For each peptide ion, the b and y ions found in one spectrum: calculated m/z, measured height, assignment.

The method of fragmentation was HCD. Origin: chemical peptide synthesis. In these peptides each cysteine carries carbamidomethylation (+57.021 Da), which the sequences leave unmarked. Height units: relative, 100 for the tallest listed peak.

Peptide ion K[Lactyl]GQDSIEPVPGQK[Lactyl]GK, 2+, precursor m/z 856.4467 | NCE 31
- 686.383;100 y6
- 882.504;39 y8
- 1011.547;20 y9
- 386.203;17 b3
- 501.230;14 b4
- 404.250;12 y3
- 258.145;10 b2
- 1211.663;8 y11
- 1026.510;7 b9
- 1124.631;5 y10
- 204.134;5 y2
- 830.389;5 b7
- 785.452;4 y7
- 588.262;4 b5
- 532.309;4 y4
- 147.113;3 y1
- 1326.690;3 y12
- 701.346;2 b6
- 927.442;1 b8
- 589.330;1 y5
- 1511.770;1 y14
- 1565.781;1 b14
- 1180.584;1 b11
- 754.883;1 b13^2
- 606.335;1 y11^2

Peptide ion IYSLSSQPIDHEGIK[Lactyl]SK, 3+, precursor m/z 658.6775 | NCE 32
- 1195.632;100 y10
- 849.439;93 y15^2
- 749.381;83 y13^2
- 598.320;71 y10^2
- 277.155;68 b2
- 147.113;43 y1
- 930.971;36 y16^2
- 805.923;23 y14^2
- 985.495;17 y8
- 364.187;16 b3
- 870.468;15 y7
- 733.409;15 y6
- 434.261;12 y3
- 1410.722;10 y12
- 234.145;9 y2
- 604.366;6 y5
- 705.865;6 y12^2
- 1427.680;4 b13
- 493.251;4 y8^2
- 651.335;3 b6
- 435.738;3 y7^2
- 1697.870;2 y15
- 1098.579;2 y9
- 779.393;1 b7
- 1610.838;1 y14

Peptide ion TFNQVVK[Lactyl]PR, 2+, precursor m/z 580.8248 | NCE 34
- 571.356;100 y4
- 912.526;72 y7
- 670.425;65 y5
- 472.288;35 y3
- 272.172;35 y2
- 798.483;32 y6
- 175.119;23 y1
- 249.123;22 b2
- 491.225;7 b4
- 363.166;6 b3
- 590.293;4 b5
- 1059.595;2 y8
- 286.182;1 y4^2
- 889.478;1 b7
- 689.362;1 b6

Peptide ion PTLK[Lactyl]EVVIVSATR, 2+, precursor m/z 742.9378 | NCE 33
- 973.568;100 y9
- 1173.684;68 y10
- 745.457;66 y7
- 844.525;65 y8
- 646.388;45 y6
- 1286.768;35 y11
- 199.108;32 b2
- 175.119;24 y1
- 533.304;23 y5
- 434.236;20 y4
- 512.308;19 b4
- 641.350;17 b5
- 1387.816;17 y12
- 740.419;11 b6
- 312.192;11 b3
- 839.487;7 b7
- 347.204;4 y3
- 952.571;4 b8
- 587.346;3 y10^2
- 276.167;3 y2

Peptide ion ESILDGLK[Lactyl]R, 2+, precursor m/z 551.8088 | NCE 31
- 660.367;100 y5
- 545.341;60 y4
- 773.452;45 y6
- 217.082;17 b2
- 330.166;15 b3
- 175.119;15 y1
- 375.235;11 y2
- 886.536;10 y7
- 488.319;4 y3
- 973.568;2 y8
- 387.229;2 y6^2
- 615.298;1 b6
- 443.250;1 b4
- 443.771;1 y7^2
- 273.174;1 y4^2
- 558.277;1 b5
- 928.499;1 b8

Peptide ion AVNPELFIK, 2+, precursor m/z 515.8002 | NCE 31
- 171.113;100 b2
- 746.445;92 y6
- 860.488;61 y7
- 147.113;51 y1
- 373.726;30 y6^2
- 260.197;26 y2
- 285.156;22 b3
- 407.265;21 y3
- 430.747;19 y7^2
- 520.349;13 y4
- 649.392;10 y5
- 511.251;3 b5
- 325.200;3 y5^2
- 771.404;3 b7
- 382.208;2 b4
- 959.556;1 y8

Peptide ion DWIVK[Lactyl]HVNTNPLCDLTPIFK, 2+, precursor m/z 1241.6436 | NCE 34
- 504.318;100 y4
- 302.114;83 b2
- 415.198;58 b3
- 294.181;55 y2
- 514.266;22 b4
- 851.441;22 b6
- 950.509;18 b7
- 714.382;17 b5
- 1279.643;15 b10
- 407.265;12 y3

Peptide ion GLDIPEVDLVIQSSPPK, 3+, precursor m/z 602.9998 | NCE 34
- 341.218;100 y3
- 286.140;75 b3
- 756.425;52 y7
- 171.113;36 b2
- 643.341;30 y6
- 244.166;24 y2
- 515.282;20 y5
- 428.250;20 y4
- 855.493;19 y8
- 1182.673;18 y11
- 1083.604;15 y10
- 147.113;15 y1
- 839.415;14 b8
- 968.578;10 y9
- 399.224;7 b4